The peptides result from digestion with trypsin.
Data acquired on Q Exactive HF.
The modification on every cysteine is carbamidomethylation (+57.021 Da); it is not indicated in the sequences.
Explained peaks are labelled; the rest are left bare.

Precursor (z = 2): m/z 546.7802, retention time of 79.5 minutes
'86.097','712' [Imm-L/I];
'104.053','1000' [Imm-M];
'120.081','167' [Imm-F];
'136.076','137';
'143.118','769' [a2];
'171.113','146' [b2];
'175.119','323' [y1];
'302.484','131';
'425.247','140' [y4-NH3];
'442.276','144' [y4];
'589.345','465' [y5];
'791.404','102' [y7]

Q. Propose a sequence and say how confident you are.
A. GLMSDFPGIR (99%)

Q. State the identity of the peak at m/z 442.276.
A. The peak at m/z 442.276 comes from y4, that is, the last 4 residues (PGIR), charge 1+.

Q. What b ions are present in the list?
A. b2.